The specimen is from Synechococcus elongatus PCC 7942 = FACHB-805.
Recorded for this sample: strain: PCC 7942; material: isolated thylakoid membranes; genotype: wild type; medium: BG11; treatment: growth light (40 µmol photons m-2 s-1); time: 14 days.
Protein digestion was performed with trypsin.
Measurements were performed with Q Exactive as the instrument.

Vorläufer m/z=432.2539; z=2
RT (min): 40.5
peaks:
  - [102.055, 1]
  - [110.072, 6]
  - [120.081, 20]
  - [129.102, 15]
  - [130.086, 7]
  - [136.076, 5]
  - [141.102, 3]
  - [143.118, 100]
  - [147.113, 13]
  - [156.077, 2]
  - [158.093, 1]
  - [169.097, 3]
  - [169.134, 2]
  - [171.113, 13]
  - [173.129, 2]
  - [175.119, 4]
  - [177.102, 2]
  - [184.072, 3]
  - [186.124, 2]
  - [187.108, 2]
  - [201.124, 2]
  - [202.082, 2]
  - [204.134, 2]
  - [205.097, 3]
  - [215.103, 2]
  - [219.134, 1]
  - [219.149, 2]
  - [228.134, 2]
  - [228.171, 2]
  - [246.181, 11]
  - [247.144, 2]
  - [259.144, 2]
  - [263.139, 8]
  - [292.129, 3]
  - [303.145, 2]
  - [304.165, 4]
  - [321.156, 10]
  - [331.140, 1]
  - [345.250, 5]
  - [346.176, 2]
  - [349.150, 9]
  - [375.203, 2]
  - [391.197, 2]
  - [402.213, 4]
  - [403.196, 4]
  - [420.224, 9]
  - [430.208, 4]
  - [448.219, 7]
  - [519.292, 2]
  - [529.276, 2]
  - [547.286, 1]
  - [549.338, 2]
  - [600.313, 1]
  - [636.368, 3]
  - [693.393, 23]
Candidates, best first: {"GLGSGFVVK": "very strong"}
Mods: none
Molecular formula: C40H66N10O11
Monoisotopic mass: 862.4913 Da
Explained peaks: 120.081 -> immonium F; 129.102 -> y1-H2O; 130.086 -> y1-NH3; 143.118 -> a2; 147.113 -> y1; 171.113 -> b2; 177.102 -> internal GF-CO; 184.072 -> internal GSG-H2O; 202.082 -> internal GSG; 205.097 -> internal GF; 219.149 -> internal FV-CO; 228.134 -> b3; 228.171 -> y2-H2O; 246.181 -> y2; 247.144 -> internal FV; 292.129 -> internal SGF; 304.165 -> internal GFV; 345.250 -> y3; 349.150 -> internal GSGF; 391.197 -> internal SGFV; 549.338 -> y5; 600.313 -> b7-H2O; 636.368 -> y6; 693.393 -> y7